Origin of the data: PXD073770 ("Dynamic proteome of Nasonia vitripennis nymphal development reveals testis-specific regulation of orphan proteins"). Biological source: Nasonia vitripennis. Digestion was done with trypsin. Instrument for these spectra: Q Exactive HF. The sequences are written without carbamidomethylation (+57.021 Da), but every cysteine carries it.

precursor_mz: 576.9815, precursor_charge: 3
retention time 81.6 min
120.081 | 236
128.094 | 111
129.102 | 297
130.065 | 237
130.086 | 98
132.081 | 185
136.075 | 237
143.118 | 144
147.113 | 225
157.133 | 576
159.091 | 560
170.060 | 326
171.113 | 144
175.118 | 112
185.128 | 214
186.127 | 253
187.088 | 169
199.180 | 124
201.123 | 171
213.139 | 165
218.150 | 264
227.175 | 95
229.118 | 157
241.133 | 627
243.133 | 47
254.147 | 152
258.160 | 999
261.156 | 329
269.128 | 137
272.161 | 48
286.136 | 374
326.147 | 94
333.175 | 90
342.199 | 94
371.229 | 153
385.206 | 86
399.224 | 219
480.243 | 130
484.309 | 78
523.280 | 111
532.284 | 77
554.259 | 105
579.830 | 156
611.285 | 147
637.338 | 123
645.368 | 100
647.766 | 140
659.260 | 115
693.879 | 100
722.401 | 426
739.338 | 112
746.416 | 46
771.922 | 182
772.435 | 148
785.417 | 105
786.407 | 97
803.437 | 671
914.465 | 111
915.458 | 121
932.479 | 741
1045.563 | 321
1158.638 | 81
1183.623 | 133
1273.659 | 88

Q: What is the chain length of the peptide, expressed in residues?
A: The peptide is 15 residues long.

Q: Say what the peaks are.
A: 129.102: y(1)-H2O | 130.086: y(1)-NH3 | 143.118: GL-CO internal | 147.113: y(1) | 159.091: imm W | 171.113: GL internal | 199.180: LL-CO internal | 201.123: LD-CO internal | 227.175: LL internal | 229.118: LD internal | 243.133: LE internal | 258.160: a(2) | 261.156: y(2) | 272.161: GTI internal | 342.199: LDL internal | 385.206: VGLD internal | 399.224: GLDL internal | 523.280: y(9) 2+ | 532.284: y(4) | 579.830: y(10) 2+ | 637.338: y(11) 2+ | 645.368: y(5) | 693.879: y(12) 2+ | 722.401: y(13) 2+ | 746.416: y(6) | 771.922: y(14) 2+ | 785.417: y(7)-H2O | 786.407: y(7)-NH3 | 803.437: y(7) | 914.465: y(8)-H2O | 915.458: y(8)-NH3 | 932.479: y(8) | 1045.563: y(9) | 1158.638: y(10) | 1273.659: y(11)

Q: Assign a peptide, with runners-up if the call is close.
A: WVGLDLLEGTIRDNK
Confidence: 0.99